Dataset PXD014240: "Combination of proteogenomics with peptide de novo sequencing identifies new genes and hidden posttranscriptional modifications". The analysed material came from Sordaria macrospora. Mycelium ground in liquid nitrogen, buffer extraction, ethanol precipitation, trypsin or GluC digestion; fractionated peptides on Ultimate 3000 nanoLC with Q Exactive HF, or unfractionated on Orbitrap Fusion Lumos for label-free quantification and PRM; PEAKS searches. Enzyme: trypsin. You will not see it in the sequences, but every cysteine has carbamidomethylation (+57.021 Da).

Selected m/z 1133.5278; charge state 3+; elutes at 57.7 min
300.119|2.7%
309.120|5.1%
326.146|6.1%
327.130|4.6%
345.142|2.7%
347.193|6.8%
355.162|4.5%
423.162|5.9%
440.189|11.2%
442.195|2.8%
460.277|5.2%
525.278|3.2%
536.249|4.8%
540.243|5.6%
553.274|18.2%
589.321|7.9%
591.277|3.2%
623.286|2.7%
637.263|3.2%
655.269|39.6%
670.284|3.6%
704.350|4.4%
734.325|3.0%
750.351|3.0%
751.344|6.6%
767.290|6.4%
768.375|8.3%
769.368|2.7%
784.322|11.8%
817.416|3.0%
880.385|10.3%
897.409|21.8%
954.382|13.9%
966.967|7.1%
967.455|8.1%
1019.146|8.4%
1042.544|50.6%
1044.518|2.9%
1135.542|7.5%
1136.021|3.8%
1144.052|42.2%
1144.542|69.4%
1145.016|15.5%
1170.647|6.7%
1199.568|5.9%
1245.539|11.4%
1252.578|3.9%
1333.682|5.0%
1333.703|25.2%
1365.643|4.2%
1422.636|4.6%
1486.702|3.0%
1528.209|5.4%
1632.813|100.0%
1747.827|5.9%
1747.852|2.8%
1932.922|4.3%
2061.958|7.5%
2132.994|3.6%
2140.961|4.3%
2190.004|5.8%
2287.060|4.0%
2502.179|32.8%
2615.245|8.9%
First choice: [+42.0106]-STNPNNNISQPGAEGQDPSDYKPQLDEIAEK
Conf.: 0.99
Modifications: acetylation on the N-terminus; Elemental formula: C142H220N40O57; Calculated monoisotopic mass: 3397.5546 Da; Precursor error: +2.0 ppm; Intensity explained: 65%
What each peak is:
m/z 347.193: y3
m/z 460.277: y4
m/z 589.321: y5
m/z 704.350: y6
m/z 1042.544: y9
m/z 1170.647: y10
m/z 1333.703: y11
m/z 768.375: y13++
m/z 1632.813: y14
m/z 1747.827: y15
m/z 1932.922: y17
m/z 966.967: y17++
m/z 2061.958: y18
m/z 2132.994: y19
m/z 2190.004: y20
m/z 2287.060: y21
m/z 1144.052: y21++
m/z 2502.179: y23
m/z 2615.245: y24
m/z 345.142: b3
m/z 442.195: b4
m/z 670.284: b6
m/z 784.322: b7
m/z 897.409: b8
m/z 1135.542: y21-NH3++
m/z 1199.568: y22-NH3++
m/z 327.130: b3-H2O
m/z 767.290: b7-NH3
m/z 880.385: b8-NH3
m/z 300.119: int(DPS)
m/z 326.146: int(NPN)
m/z 355.162: int(PGAE)
m/z 440.189: int(NPNN)
m/z 540.243: int(PGAEGQ)
m/z 553.274: int(PNNNI)
m/z 591.277: int(PSDYK)